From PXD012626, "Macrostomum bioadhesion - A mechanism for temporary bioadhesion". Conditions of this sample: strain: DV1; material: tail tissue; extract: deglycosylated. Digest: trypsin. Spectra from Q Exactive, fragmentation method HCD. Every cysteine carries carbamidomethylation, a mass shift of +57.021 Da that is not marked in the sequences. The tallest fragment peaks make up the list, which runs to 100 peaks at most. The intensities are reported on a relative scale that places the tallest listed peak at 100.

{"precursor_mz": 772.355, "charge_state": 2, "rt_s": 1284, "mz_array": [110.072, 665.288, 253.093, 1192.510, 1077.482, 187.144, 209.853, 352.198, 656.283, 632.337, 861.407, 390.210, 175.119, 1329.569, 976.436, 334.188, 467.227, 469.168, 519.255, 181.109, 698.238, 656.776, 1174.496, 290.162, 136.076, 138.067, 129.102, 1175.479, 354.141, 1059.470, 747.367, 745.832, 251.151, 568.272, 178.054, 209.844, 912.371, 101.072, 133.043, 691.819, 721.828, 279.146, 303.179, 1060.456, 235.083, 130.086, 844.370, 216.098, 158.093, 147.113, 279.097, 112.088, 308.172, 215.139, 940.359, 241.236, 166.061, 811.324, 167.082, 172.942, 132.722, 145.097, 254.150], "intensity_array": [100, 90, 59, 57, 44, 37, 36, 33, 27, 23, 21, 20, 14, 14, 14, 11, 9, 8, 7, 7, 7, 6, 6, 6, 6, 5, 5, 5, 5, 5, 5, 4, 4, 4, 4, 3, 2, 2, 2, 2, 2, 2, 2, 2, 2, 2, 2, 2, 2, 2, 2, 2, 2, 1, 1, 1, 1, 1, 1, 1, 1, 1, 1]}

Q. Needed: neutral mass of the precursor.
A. By the relation M = (m/z − 1.00728) × 2, M is 1542.695 Da.

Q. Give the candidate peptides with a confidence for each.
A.
  TIHDTDNDLESQR	confident, 99%

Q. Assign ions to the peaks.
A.
| m/z | ion |
|---|---|
| 101.07 | immonium Q |
| 110.07 | immonium H |
| 112.09 | immonium R-NH3 |
| 158.09 | y1-NH3 |
| 175.12 | y1 |
| 187.14 | a2 |
| 215.14 | b2 |
| 216.10 | int. SQ |
| 251.15 | int. IH |
| 253.09 | int. HD |
| 303.18 | y2 |
| 334.19 | b3-H2O |
| 352.20 | b3 |
| 354.14 | int. HDT |
| 390.21 | y3 |
| 467.23 | b4 |
| 469.17 | int. HDTD |
| 519.26 | y4 |
| 568.27 | b5 |
| 632.34 | y5 |
| 656.28 | y11-H2O 2+ |
| 656.78 | y11-NH3 2+ |
| 665.29 | y11 2+ |
| 721.83 | y12 2+ |
| 747.37 | y6 |
| 861.41 | y7 |
| 912.37 | b8 |
| 976.44 | y8 |
| 1059.47 | y9-H2O |
| 1060.46 | y9-NH3 |
| 1077.48 | y9 |
| 1174.50 | y10-H2O |
| 1175.48 | y10-NH3 |
| 1192.51 | y10 |
| 1329.57 | y11 |

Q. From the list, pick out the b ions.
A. b2, b3, b4, b5 and b8.